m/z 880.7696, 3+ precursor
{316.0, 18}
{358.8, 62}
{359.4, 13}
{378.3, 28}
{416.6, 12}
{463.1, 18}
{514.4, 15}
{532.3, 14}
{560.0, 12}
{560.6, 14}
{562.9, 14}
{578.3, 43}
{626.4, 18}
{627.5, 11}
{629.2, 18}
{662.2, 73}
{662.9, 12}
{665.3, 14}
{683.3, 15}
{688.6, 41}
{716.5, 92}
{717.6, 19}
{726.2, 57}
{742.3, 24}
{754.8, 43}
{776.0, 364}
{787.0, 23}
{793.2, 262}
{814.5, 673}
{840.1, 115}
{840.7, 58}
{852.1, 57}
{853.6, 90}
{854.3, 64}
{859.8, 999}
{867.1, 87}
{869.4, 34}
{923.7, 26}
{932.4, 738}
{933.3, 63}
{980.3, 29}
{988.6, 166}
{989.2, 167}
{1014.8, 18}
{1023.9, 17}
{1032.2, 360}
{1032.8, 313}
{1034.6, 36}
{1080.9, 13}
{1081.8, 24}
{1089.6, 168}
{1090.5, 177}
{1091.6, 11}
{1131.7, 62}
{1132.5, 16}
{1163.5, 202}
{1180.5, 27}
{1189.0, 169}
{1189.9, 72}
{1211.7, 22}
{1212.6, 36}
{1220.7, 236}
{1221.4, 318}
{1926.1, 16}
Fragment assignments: y4 (532.3), y6 (716.5), y6²⁺ (358.8), y11²⁺ (662.2), y12²⁺ (726.2), y14²⁺ (840.1), y16²⁺ (932.4), y17²⁺ (988.6), y18²⁺ (1032.2), y18³⁺ (688.6), y19²⁺ (1089.6), y20²⁺ (1163.5), y21²⁺ (1220.7), y22³⁺ (852.1), b5 (578.3), b15²⁺ (840.7), y21-H2O²⁺ (1211.7), y21³⁺ or y7-NH3 (814.5), y6+i (717.6)
Proposed sequence: SLDM[+15.9949]DSIIAEVKAQYEDIANRSR [very strong, 99%]
Backbone bonds with an ion: 13 of 22
Taxon: Homo sapiens
Neutral mass: 2639.287 Da
Order not fixed by the main ion series: I8-A9, E10-V11, A13-Y15, E16-D17, I18-A19, N20-R23

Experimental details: Sample origin: Homo sapiens. The sample: strain: MCF-7; material: cells; extract: immunoprecipitate, in-gel trypsin digest. Protease: trypsin. The fragment scans are low resolution (about ±0.5 m/z).